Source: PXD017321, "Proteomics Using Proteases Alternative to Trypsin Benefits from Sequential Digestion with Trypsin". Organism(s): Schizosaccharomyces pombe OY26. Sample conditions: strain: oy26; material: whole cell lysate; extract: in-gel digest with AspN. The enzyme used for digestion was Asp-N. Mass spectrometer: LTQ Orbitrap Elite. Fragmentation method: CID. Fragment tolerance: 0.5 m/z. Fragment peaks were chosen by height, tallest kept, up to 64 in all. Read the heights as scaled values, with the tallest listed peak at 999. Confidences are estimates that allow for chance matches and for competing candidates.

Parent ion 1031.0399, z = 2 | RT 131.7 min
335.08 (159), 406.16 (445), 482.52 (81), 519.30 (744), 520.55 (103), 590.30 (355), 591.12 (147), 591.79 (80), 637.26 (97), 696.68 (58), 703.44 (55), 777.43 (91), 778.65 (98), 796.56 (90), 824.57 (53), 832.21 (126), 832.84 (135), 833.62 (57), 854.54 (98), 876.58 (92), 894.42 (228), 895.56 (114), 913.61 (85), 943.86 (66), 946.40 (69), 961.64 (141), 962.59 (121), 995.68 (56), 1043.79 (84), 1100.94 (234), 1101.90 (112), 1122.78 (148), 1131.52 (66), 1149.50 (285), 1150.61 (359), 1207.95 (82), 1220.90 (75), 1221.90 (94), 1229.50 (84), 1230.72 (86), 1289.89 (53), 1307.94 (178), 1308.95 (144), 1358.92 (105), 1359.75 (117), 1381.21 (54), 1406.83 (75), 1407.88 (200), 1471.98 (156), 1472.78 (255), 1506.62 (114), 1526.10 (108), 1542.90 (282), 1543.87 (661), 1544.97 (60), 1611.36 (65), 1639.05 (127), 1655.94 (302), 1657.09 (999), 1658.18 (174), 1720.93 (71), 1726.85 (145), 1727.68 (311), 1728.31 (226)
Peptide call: DLIITVVSAMGEEIALAC[Carbamidomethyl]R, 0.99
Modifications: carbamidomethylation on C18; Theoretical neutral mass: 2060.0646 Da; Backbone bonds with an ion: 10 of 18; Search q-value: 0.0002; Source protein: Eukaryotic translation initiation factor 5A-2 (tif51b, Q9UST4); Residues: 146-164; Measured neutral mass: 2060.065 Da
Annotated peaks: 335.08 [y2], 406.16 [y3], 519.30 [y4], 590.30 [y5], 703.44 [y6], 961.64 [y8], 1149.50 [y10], 1406.83 [y13], 1043.79 [b10], 1229.50 [b12], 1358.92 [b13], 1471.98 [b14], 1542.90 [b15], 1655.94 [b16], 1726.85 [b17], 1131.52 [y10-18], 1289.89 [y12-18], 637.26 [b6-18], 824.57 [b8-17], 591.12 [y5 isotope]